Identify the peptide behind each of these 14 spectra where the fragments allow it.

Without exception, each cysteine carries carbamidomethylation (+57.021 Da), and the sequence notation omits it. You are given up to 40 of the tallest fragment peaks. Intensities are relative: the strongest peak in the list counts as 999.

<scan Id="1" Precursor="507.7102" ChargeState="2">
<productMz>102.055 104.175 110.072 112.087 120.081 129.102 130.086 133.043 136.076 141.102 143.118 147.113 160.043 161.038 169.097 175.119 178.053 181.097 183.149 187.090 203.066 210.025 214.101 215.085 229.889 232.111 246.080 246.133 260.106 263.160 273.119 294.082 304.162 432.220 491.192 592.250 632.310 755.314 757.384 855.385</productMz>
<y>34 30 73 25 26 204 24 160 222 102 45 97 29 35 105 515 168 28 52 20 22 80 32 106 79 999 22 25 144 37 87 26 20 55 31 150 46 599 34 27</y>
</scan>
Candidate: CVYCQER
Est. probability: 98%
Mods: only the fixed ones | Mass error: -0.0 ppm | Bonds covered: 5 of 6 | Taxon: Mus musculus
Fragment annotation: 102.055 is immonium E, 112.087 is immonium R-NH3, 133.043 is a(1), 136.076 is immonium Y, 175.119 is y(1), 232.111 is a(2), 260.106 is b(2), 304.162 is y(2), 432.220 is y(3), 592.250 is y(4), 755.314 is y(5)

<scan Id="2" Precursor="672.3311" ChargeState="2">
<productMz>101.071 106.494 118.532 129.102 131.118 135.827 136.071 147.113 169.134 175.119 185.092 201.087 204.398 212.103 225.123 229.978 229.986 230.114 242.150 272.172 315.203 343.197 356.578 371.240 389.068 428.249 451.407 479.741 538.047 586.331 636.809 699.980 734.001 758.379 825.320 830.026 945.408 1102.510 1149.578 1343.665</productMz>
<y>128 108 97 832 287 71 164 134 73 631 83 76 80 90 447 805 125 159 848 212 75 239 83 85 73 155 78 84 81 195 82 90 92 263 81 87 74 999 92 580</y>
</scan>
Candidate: IQTDQGNTDVPR
Est. probability: 99%
Mods: none | Mass error: -0.0 ppm | Bonds covered: 6 of 11
Fragment annotation: 101.071 is immonium Q, 175.119 is y(1), 212.103 is internal-QT-H2O, 225.123 is b(2)-NH3, 230.114 is internal-QT, 242.150 is b(2), 272.172 is y(2), 315.203 is a(3), 343.197 is b(3), 371.240 is y(3), 758.379 is y(7), 1102.510 is y(10)

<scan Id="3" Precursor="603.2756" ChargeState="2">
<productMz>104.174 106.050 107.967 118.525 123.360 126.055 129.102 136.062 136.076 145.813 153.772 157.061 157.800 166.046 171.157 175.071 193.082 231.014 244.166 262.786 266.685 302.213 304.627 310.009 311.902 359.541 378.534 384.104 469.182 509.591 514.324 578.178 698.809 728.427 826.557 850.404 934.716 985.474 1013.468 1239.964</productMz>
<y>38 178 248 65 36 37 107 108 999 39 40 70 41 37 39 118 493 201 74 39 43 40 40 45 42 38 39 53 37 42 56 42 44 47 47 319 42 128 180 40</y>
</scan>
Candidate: RPSTYTSGYSS
Est. probability: 90%
Mods: none | Mass error: +0.5 ppm | Bonds covered: 3 of 10 | Taxon: Mus musculus
Fragment annotation: 106.050 is y(1), 136.076 is immonium Y, 175.071 is y(2)-H2O, 193.082 is y(2), 850.404 is b(8), 985.474 is a(9), 1013.468 is b(9)

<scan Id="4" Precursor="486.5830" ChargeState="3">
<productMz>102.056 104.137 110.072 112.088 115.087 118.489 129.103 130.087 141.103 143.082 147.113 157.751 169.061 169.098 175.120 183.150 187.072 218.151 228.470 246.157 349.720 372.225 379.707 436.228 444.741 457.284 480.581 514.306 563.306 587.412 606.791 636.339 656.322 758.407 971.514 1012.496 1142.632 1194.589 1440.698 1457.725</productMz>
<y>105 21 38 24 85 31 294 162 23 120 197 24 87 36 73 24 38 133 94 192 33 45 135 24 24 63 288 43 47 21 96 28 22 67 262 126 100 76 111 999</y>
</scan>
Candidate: EGEDNSKRNPIAK
Est. probability: 99%
Mods: none | Mass error: +0.1 ppm | Bonds covered: 7 of 12
Fragment annotation: 102.056 is a(1), 112.088 is immonium R-NH3, 129.103 is y(1)-H2O, 130.087 is y(1)-NH3, 147.113 is y(1), 169.061 is b(2)-H2O, 187.072 is b(2), 218.151 is y(2), 349.720 is y(6)²⁺, 457.284 is y(8)²⁺, 480.581 is precursor-H2O³⁺, 514.306 is y(9)²⁺, 563.306 is y(10)-NH3²⁺, 636.339 is y(11)²⁺, 656.322 is b(12)²⁺, 1142.632 is y(10)

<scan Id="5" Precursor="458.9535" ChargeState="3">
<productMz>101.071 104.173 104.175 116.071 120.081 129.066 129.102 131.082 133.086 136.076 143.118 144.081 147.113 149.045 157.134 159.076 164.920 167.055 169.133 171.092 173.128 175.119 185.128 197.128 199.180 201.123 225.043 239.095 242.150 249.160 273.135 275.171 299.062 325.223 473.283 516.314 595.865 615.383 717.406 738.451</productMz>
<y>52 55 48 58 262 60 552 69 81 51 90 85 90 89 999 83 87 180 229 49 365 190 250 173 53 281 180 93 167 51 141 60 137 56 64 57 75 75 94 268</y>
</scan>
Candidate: ALGAPVKPLGPVAGK
Est. probability: 90%
Mods: none | Mass error: -0.6 ppm | Bonds covered: 5 of 14 | Taxon: Mus musculus
Fragment annotation: 129.102 is y(1)-H2O, 147.113 is y(1), 157.134 is a(2), 185.128 is b(2), 242.150 is b(3), 275.171 is y(3), 325.223 is internal-PVK, 595.865 is y(13)²⁺, 738.451 is y(8)

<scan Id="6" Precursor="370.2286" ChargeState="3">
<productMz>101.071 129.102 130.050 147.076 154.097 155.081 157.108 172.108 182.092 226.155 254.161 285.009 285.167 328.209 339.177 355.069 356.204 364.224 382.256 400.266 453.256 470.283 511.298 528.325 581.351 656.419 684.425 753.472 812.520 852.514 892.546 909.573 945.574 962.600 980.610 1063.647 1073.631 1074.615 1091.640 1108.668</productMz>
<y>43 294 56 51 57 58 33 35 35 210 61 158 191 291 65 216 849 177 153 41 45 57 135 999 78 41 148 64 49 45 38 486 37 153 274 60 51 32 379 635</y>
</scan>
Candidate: QAPKPRKQR
Est. probability: 60%
Competing matches: QAPKRPKQR, 40%
The order of two neighbouring residues is in doubt.
Fragment annotation (first sequence): 101.071 is a(1), 157.108 is y(1)-H2O, 172.108 is a(2), 182.092 is b(2)-H2O, 285.167 is y(2)-H2O, 364.224 is precursor-H2O³⁺, 684.425 is y(5), 812.520 is y(6), 892.546 is y(7)-NH3, 909.573 is y(7), 980.610 is y(8), 1108.668 is precursor

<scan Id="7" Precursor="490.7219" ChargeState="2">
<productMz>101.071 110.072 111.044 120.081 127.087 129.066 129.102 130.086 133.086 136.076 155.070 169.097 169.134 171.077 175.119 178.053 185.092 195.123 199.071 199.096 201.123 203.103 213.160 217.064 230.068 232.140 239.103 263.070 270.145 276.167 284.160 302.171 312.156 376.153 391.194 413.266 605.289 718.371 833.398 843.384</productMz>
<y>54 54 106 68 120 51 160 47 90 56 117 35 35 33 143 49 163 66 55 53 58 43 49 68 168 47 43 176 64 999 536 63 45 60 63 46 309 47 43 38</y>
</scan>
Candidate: M(+15.99)DIDDVTR
Est. probability: 95%
Mods: oxidation on M1 | Mass error: +1.2 ppm | Bonds covered: 5 of 7 | Taxon: Mus musculus
Fragment annotation: 175.119 is y(1), 199.071 is b(2)-CH4SO, 263.070 is b(2), 276.167 is y(2), 312.156 is b(3)-CH4SO, 376.153 is b(3), 605.289 is y(5), 718.371 is y(6), 833.398 is y(7)

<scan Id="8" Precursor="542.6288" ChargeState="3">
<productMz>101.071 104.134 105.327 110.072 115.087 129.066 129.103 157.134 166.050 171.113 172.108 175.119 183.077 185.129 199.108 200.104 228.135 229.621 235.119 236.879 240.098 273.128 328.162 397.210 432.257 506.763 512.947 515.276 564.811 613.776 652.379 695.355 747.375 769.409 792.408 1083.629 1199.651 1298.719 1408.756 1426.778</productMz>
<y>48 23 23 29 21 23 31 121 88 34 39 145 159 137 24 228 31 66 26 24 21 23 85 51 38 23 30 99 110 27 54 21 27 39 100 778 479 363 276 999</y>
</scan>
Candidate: AQQVAVQEQEIARR
Est. probability: 90%
Mods: none | Mass error: +0.0 ppm | Bonds covered: 6 of 13 | Taxon: Mus musculus
Fragment annotation: 101.071 is immonium Q, 157.134 is internal-IA-CO, 171.113 is internal-VA, 172.108 is a(2), 175.119 is y(1), 183.077 is b(2)-NH3, 185.129 is internal-IA, 200.104 is b(2), 228.135 is internal-QV, 328.162 is b(3), 506.763 is y(8)-NH3²⁺, 515.276 is y(8)²⁺, 564.811 is y(9)²⁺, 769.409 is y(13)-NH3²⁺, 1199.651 is y(10), 1298.719 is y(11), 1408.756 is y(12)-H2O, 1426.778 is y(12)

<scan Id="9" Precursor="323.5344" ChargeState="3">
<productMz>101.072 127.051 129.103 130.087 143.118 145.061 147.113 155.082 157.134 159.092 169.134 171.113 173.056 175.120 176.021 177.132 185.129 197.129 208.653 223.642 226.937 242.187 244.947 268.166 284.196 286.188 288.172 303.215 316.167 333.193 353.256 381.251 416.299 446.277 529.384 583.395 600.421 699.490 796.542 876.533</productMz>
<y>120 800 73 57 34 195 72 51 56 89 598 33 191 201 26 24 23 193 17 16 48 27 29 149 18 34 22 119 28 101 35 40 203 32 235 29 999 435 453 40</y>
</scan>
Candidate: GDPVAILKR
Est. probability: 99%
Mods: none | Mass error: -0.1 ppm | Bonds covered: 7 of 8 | Taxon: Mus musculus
Fragment annotation: 143.118 is internal-VA-CO, 145.061 is a(2), 157.134 is internal-AI-CO, 169.134 is internal-PV-CO, 171.113 is internal-VA, 173.056 is b(2), 175.120 is y(1), 185.129 is internal-AI, 197.129 is internal-PV, 208.653 is y(3)²⁺, 242.187 is internal-LK, 268.166 is internal-PVA, 284.196 is internal-VAI, 286.188 is y(2)-NH3, 303.215 is y(2), 381.251 is internal-PVAI, 416.299 is y(3), 529.384 is y(4), 583.395 is y(5)-NH3, 600.421 is y(5), 699.490 is y(6), 796.542 is y(7)

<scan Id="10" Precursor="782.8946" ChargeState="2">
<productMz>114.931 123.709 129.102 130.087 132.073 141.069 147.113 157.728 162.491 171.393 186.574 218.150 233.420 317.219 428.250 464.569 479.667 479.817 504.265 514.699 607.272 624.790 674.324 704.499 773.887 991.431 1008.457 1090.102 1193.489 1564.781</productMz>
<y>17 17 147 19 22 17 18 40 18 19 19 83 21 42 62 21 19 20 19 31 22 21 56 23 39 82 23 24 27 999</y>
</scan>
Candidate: EMTCRDVVKEVAK
Est. probability: 90%
Mods: only the fixed ones | Mass error: -0.2 ppm | Bonds covered: 4 of 12 | Taxon: Mus musculus
Fragment annotation: 129.102 is y(1)-H2O, 130.087 is y(1)-NH3, 147.113 is y(1), 218.150 is y(2), 317.219 is y(3), 428.250 is y(4)-H2O, 624.790 is b(10)²⁺, 674.324 is b(11)²⁺, 773.887 is precursor-H2O²⁺, 991.431 is b(8), 1564.781 is precursor

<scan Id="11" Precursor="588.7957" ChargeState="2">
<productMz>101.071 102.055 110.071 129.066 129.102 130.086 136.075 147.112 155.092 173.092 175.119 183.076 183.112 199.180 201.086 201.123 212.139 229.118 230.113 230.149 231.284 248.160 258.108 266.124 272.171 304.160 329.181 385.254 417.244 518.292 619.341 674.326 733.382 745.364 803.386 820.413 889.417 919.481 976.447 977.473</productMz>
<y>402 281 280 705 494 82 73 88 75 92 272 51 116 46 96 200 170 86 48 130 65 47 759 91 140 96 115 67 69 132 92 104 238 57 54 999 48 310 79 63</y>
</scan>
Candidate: GAEVSNTTLER
Est. probability: 99%
Mods: none | Mass error: -1.2 ppm | Bonds covered: 9 of 10 | Taxon: Mus musculus
Fragment annotation: 101.071 is a(2), 102.055 is immonium E, 129.066 is b(2), 173.092 is internal-AE-CO, 175.119 is y(1), 183.076 is internal-AE-H2O, 201.086 is internal-AE, 201.123 is internal-EV-CO, 229.118 is internal-EV, 230.113 is a(3), 258.108 is b(3), 304.160 is y(2), 417.244 is y(3), 518.292 is y(4), 619.341 is y(5), 733.382 is y(6), 803.386 is y(7)-NH3, 820.413 is y(7), 919.481 is y(8)

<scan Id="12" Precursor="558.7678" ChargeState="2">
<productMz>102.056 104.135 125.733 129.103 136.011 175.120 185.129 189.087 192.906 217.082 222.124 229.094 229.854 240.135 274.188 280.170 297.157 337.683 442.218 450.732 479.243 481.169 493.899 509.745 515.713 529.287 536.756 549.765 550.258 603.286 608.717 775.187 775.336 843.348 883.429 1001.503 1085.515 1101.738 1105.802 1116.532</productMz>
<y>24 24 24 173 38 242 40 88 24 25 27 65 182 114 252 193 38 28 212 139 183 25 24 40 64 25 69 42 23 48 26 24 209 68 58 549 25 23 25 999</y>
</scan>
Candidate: DTPEDREVR
Est. probability: 99%
Mods: none | Mass error: +0.3 ppm | Bonds covered: 6 of 8 | Taxon: Mus musculus
Fragment annotation: 102.056 is immonium E, 175.120 is y(1), 189.087 is a(2), 217.082 is b(2), 274.188 is y(2), 280.170 is y(4)²⁺, 337.683 is y(5)²⁺, 442.218 is y(7)-NH3²⁺, 450.732 is y(7)²⁺, 549.765 is precursor-H2O²⁺, 550.258 is precursor-NH3²⁺, 843.348 is b(7), 883.429 is y(7)-NH3, 1001.503 is y(8), 1116.532 is precursor

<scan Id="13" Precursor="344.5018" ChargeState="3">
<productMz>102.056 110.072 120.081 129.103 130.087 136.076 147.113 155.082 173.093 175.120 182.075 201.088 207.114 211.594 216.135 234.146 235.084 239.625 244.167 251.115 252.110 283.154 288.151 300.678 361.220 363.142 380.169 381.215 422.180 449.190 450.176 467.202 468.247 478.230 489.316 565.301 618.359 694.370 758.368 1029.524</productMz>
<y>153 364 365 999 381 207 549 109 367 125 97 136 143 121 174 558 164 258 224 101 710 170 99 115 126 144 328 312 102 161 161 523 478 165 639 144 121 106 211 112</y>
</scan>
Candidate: NHQSPSFSK
Est. probability: 99%
Mods: none | Mass error: +0.4 ppm | Bonds covered: 7 of 8 | Taxon: Mus musculus
Fragment annotation: 110.072 is immonium H, 120.081 is immonium F, 129.103 is y(1)-H2O, 130.087 is y(1)-NH3, 147.113 is y(1), 182.075 is b(3)-NH3²⁺, 216.135 is y(2)-H2O, 234.146 is y(2), 235.084 is b(2)-NH3, 252.110 is b(2), 283.154 is y(5)²⁺, 363.142 is b(3)-NH3, 380.169 is b(3), 381.215 is y(3), 449.190 is b(4)-H2O, 450.176 is b(4)-NH3, 467.202 is b(4), 468.247 is y(4), 565.301 is y(5)

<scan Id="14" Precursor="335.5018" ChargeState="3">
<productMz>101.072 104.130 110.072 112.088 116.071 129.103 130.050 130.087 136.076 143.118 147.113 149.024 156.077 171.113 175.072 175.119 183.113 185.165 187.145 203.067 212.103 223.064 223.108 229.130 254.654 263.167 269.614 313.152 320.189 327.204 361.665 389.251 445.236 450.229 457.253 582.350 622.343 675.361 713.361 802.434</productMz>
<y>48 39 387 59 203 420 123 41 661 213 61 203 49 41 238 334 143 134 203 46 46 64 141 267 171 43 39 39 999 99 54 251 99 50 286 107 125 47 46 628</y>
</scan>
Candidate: DSYGGPPRR
Est. probability: 99%
Mods: none | Mass error: +0.0 ppm | Bonds covered: 6 of 8
Fragment annotation: 112.088 is immonium R-NH3, 136.076 is immonium Y, 175.072 is a(2), 175.119 is y(1), 203.067 is b(2), 212.103 is internal-GGP, 254.654 is y(4)-NH3²⁺, 263.167 is y(4)²⁺, 320.189 is y(6)²⁺, 445.236 is y(8)²⁺, 582.350 is y(5), 622.343 is y(6)-NH3, 802.434 is y(7)

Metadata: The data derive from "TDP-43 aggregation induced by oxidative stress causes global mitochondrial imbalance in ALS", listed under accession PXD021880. Sample origin: Mus musculus. Digestion: trypsin. Instrument: Q Exactive HF. The peak lists were processed by MaxQuant, which moves fragments of known charge to their 1+ m/z.